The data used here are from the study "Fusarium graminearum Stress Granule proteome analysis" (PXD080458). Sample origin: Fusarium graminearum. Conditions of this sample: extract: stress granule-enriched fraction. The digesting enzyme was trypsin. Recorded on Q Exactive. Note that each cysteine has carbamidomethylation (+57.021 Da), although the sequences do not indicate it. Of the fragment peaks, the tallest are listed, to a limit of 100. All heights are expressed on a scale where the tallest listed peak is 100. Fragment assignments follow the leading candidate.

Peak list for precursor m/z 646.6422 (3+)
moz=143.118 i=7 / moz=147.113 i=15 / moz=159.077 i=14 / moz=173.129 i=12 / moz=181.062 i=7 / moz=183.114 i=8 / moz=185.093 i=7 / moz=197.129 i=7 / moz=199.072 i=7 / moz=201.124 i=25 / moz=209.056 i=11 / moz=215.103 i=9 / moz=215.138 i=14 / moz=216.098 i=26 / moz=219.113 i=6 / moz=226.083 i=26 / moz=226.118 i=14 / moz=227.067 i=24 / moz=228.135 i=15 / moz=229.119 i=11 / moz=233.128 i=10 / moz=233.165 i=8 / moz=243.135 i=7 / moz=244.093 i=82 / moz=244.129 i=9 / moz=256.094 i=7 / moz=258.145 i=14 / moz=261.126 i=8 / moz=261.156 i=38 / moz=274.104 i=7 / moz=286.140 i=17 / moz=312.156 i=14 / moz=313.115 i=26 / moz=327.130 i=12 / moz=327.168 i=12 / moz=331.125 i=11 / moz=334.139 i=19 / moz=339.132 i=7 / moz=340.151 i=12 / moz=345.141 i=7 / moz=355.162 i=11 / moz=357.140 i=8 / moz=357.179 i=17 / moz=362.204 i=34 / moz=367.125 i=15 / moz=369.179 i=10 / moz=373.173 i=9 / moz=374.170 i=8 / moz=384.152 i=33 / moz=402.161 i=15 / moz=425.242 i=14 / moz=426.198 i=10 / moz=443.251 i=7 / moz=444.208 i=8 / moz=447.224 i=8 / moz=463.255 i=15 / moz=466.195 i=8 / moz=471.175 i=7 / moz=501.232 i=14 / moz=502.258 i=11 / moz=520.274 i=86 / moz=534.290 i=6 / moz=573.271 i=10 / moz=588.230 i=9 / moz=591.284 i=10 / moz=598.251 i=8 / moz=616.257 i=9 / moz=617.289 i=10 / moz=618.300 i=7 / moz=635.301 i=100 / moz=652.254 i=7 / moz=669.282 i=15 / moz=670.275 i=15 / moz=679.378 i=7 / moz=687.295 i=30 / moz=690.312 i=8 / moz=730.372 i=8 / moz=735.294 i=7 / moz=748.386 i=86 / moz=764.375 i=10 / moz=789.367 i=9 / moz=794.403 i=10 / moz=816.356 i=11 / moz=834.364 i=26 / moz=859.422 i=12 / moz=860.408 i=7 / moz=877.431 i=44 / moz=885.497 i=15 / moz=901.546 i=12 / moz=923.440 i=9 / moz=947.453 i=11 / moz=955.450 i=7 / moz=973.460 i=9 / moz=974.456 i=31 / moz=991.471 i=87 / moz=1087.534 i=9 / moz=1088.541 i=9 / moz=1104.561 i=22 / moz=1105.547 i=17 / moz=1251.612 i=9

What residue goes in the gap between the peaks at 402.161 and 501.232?
Peak-to-peak difference 99.071; matches valine (V), residue mass 99.068.

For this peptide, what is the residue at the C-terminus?
Lysine, K.

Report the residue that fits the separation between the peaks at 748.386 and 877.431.
Observed difference: 129.045. Matching residue: glutamate (E). Residue mass: 129.043.

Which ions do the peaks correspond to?
147.113 -> y1 | 261.156 -> y2 | 362.204 -> y3 | 463.255 -> y4 | 520.274 -> y5 | 635.301 -> y6 | 748.386 -> y7 | 877.431 -> y8 | 991.471 -> y9 | 1104.561 -> y10 | 1251.612 -> y11 | 244.093 -> b2 | 331.125 -> b3 | 402.161 -> b4 | 501.232 -> b5 | 616.257 -> b6 | 687.295 -> b7 | 834.364 -> b8 | 947.453 -> b9 | 244.129 -> y2-17 | 502.258 -> y5-18 | 617.289 -> y6-18 | 730.372 -> y7-18 | 859.422 -> y8-18 | 860.408 -> y8-17 | 973.460 -> y9-18 | 1087.534 -> y10-17 | 226.083 -> b2-18 | 227.067 -> b2-17 | 313.115 -> b3-18 | 384.152 -> b4-18 | 598.251 -> b6-18 | 669.282 -> b7-18 | 670.275 -> b7-17 | 816.356 -> b8-18 | 216.098 -> a2 | 374.170 -> a4 | 159.077 -> int. SA | 201.124 -> int. LD-28 | 215.103 -> int. VD | 215.138 -> int. EL-28 | 219.113 -> int. AF | 228.135 -> int. LN | 229.119 -> int. LD | 243.135 -> int. EL | 256.094 -> int. DGT-18 | 258.145 -> int. SAV | 274.104 -> int. DGT | 286.140 -> int. AVD | 334.139 -> int. DAF | 357.179 -> int. LNE | 373.173 -> int. SAVD | 447.224 -> int. DAFL | 1088.541 -> y10-17 isotope

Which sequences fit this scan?
DQSAVDAFLNELDGTTNK
Certainty: 99%

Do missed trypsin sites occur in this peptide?
Missed cleavages: none.

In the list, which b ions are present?
b2, b3, b4, b5, b6, b7, b8 and b9.

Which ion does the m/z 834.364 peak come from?
For m/z 834.364, the assignment is b8: the first 8 residues (DQSAVDAF), charge 1+.